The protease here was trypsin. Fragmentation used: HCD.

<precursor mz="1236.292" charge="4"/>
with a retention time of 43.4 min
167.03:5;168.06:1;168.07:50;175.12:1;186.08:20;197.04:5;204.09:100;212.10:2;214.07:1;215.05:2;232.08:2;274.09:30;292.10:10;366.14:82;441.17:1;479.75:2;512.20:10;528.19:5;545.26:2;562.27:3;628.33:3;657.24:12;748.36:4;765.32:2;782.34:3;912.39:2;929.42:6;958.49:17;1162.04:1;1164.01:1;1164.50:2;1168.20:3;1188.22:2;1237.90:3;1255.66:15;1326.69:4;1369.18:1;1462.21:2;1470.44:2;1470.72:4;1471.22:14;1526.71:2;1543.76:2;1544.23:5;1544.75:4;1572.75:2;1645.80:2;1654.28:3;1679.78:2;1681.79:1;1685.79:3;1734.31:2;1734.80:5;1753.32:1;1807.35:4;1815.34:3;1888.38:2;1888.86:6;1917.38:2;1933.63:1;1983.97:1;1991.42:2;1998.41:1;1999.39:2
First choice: NPNNDQVFPNGTLAPSIPIWGGSWR with an N-glycan of about 2205 Da, composition not settled - good
Precursor neutral mass: 4941.139 Da
Fragment annotation: 175.12 y1, 562.27 y5, 748.36 y6, 958.49 y8, 479.75 y8^2, 1255.66 y11, 628.33 y11^2, 1326.69 y12, 212.10 b2, 782.34 b7, 929.42 b8, 765.32 b7-NH3, 912.39 b8-NH3, 168.07 oxonium HexNAc-2H2O, 186.08 oxonium HexNAc-H2O, 204.09 oxonium HexNAc, 274.09 oxonium NeuAc-H2O, 292.10 oxonium NeuAc, 366.14 oxonium HexHexNAc, 528.19 oxonium Hex2HexNAc, 657.24 oxonium HexHexNAcNeuAc, 1369.18 Y0^2, 1470.72 Y1^2, 1734.31 Y4^2, 1815.34 Y5^2, 441.17 int(PNND), 1471.22 Y1^2 isotope, 1734.80 Y4^2 isotope